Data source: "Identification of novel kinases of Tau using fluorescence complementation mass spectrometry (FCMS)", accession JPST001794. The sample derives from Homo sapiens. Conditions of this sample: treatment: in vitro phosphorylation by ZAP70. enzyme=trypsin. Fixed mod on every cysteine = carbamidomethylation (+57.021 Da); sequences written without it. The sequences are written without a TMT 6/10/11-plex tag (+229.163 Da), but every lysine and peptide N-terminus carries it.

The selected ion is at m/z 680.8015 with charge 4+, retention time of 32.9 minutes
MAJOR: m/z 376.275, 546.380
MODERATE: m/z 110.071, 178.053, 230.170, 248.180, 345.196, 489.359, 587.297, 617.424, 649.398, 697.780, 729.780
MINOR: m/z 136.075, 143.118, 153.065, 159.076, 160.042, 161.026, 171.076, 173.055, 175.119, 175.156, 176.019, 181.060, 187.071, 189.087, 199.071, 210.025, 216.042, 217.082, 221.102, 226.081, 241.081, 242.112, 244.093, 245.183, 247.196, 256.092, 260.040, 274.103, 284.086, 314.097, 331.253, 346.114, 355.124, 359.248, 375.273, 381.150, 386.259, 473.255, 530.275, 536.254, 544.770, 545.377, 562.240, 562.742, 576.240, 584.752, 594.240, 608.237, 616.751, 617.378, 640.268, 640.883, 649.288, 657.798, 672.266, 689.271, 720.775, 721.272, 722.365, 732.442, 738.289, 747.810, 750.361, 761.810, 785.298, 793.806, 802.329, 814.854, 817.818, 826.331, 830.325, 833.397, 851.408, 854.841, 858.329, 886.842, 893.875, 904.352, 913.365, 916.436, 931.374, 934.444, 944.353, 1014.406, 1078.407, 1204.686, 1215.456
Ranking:
1) DQGGY(ph)TM(ox)HQDQEGDTDAGLK: 0.99
Mods: phosphorylation on Y5 and oxidation on M7
Error: -2.6 ppm
Bonds covered: 18 of 19
Protein match: Microtubule-associated protein tau (MAPT, P10636)
Species: Homo sapiens
Order taken from the database: D16-A17
Fragment assignments: 376.275 y1; 546.380 y3; 230.170 whole tag; 489.359 y2; 110.071 imm H; 345.196 b1; 587.297 b4; 729.780 b10^2+; 217.082 internal-DT; 793.806 b11^2+; 199.071 internal-DT-18; 216.042 imm Y(ph); 732.442 y5; 672.266 b9^2+; 530.275 b3; 473.255 b2; 136.075 imm Y; 830.325 b5; 244.093 internal-QD; 256.092 internal-GDT-18; 858.329 b12^2+; 187.071 internal-EG; 245.183 y2^2+; 159.076 internal-EG-28; 913.365 b6-18; 1014.406 b7-64; 608.237 b8^2+; 1078.407 b7; 562.742 y18^4+; 931.374 b6; 381.150 internal-HQD; 173.055 internal-GD; 359.248 y1-17; 785.298 b11-17^2+; 189.087 internal-DT-28; 944.353 b14^2+; 721.272 b10-17^2+; 886.842 b13^2+; 1215.456 b8; 274.103 internal-GDT; 720.775 b10-18^2+; 802.329 a5